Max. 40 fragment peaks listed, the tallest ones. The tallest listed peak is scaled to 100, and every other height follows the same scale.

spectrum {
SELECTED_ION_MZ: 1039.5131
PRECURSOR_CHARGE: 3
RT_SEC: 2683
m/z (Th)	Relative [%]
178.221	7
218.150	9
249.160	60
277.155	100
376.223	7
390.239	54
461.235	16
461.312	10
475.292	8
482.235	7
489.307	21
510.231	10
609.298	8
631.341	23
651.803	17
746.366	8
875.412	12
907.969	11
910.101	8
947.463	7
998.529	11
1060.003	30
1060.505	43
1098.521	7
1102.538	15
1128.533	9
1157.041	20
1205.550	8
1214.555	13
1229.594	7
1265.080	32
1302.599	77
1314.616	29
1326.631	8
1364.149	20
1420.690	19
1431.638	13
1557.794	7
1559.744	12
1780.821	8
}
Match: YLIVVTDGHPLEGYKEPCGGLEDAVNEAK
Confidence: high, 99%
Theoretical neutral mass: 3115.5172 Da
Share of listed intensity explained: 89%
Backbone bonds with an ion: 18 of 28
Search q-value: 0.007
From protein: Collagen alpha-1(VI) chain (COL6A1, P12109)
Position in protein: 152-180
Taxon: Homo sapiens
Order not shown by the fragments: Y1-L2, P10-Y14, G19-L21, A24-V25, N26-E27, A28-K29
Assigned peaks:
y2	218.150
a2	249.160
b2	277.155
b3	390.239
y4	461.235
a4	461.312
b4	489.307
y6	631.341
y13^2+	651.803
y7	746.366
y8	875.412
b16^2+	907.969
y27^3+	947.463
b9	998.529
y20^2+	1060.003
y20^2+ isotope	1060.505
y11	1102.538
y21^2+	1128.533
y22^2+	1157.041
y12	1205.550
y23^2+	1214.555
y24^2+	1265.080
y13	1302.599
y25^2+	1314.616
y26^2+	1364.149
y27^2+	1420.690
y14	1431.638
b14	1557.794
y15	1559.744

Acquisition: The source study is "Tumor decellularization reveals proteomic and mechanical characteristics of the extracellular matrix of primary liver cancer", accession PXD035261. The sample was prepared from Homo sapiens. The protein sample was treated with trypsin for digestion. Mass spectrometer Orbitrap Fusion Lumos, fragmentation HCD.